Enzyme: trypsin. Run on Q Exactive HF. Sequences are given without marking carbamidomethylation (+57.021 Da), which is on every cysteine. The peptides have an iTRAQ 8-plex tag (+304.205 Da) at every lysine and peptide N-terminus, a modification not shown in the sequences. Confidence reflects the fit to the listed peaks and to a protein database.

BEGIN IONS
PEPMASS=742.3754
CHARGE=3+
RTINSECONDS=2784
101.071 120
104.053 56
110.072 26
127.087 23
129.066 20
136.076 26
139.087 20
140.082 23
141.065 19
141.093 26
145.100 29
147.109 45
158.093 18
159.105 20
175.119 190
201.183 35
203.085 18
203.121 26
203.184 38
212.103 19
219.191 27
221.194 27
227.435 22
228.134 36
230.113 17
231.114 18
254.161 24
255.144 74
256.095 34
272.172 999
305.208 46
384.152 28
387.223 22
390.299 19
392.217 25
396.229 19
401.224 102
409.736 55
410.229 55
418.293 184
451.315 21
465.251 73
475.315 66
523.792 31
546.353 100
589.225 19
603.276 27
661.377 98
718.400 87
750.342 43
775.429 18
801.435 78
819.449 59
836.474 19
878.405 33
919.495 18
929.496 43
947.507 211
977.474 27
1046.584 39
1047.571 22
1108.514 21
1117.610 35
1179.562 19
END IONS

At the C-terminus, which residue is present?
Arginine (R).

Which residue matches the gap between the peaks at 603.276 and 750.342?
Gap of 147.066 observed, consistent with residue mass 147.068 for phenylalanine (F).

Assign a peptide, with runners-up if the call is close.
IGADGTQVAMVQFTDDPR
Match probability: 0.99

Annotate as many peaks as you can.
175.119 is y1; 272.172 is y2; 603.276 is y5; 750.342 is y6; 878.405 is y7; 977.474 is y8; 1108.514 is y9; 1179.562 is y10; 418.293 is b1; 475.315 is b2; 546.353 is b3; 661.377 is b4; 718.400 is b5; 819.449 is b6; 947.507 is b7; 1046.584 is b8; 1117.610 is b9; 158.093 is y1-NH3; 254.161 is y2-H2O; 255.144 is y2-NH3; 801.435 is b6-H2O; 929.496 is b7-H2O; 390.299 is a1; 129.066 is internal GA; 203.085 is internal AM; 203.121 is internal MV-CO; 212.103 is internal TQ-H2O; 228.134 is internal QV; 230.113 is internal TQ; 231.114 is internal MV; 401.224 is internal VAMV; 101.071 is imm(Q); 104.053 is imm(M)